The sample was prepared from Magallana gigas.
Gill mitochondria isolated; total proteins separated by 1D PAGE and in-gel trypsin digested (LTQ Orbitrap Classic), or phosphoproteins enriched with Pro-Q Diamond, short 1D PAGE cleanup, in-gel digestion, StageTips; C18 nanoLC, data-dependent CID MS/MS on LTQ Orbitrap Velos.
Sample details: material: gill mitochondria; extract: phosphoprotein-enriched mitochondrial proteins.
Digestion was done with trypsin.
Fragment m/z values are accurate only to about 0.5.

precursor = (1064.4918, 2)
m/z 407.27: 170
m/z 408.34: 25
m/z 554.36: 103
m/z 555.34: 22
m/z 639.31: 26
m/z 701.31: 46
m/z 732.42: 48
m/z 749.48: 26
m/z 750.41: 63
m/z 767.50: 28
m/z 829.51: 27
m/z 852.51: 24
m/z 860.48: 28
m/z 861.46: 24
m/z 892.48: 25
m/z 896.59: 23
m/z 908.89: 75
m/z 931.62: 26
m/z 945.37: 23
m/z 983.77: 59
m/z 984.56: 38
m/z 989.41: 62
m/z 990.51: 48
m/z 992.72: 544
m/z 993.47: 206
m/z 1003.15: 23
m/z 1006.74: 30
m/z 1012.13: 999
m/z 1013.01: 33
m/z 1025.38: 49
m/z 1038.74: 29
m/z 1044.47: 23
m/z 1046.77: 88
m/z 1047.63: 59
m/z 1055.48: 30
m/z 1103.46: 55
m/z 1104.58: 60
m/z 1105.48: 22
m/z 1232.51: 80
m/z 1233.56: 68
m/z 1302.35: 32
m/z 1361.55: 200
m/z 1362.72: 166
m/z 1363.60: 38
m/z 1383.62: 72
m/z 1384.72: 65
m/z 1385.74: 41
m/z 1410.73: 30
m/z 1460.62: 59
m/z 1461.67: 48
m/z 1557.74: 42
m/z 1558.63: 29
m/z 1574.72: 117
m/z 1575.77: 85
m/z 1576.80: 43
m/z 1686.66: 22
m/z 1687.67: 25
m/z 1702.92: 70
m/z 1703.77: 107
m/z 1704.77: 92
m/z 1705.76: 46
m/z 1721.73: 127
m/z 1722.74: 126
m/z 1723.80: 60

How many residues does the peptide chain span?
18 residues in total.

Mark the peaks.
y3 (407.27), y4 or b6 (554.36), y5 (701.31), b8-18 (749.48), b8-17 (750.41), b8 (767.50), y6 (829.51), b9 (896.59), y7 (989.41), y7 13C (990.51), y16^2+ (992.72), b10 (1025.38), precursor-18^2+ (1055.48), y8 (1103.46), y9 (1232.51), y9 13C (1233.56), y10 (1361.55), y10 13C (1362.72), b13-17 (1410.73), y11 (1460.62), y11 13C (1461.67), y12 or b14 (1574.72), y13 (1702.92), b15-18 (1703.77), b15 (1721.73), b15 13C (1722.74)

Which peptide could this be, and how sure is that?
GSPALQNVEENC[Carbamidomethyl]QFFPYK, probability 99%

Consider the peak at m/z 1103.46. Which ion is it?
The peak at m/z 1103.46 is y8: the last 8 residues (NCQFFPYK), charge 1+.

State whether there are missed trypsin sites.
No.

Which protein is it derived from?
Cupin-like domain-containing protein (CGI_10011901, K1PAU1), residues 215 to 232 (shared; other genes: 2).

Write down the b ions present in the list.
b8, b9, b10 and b15.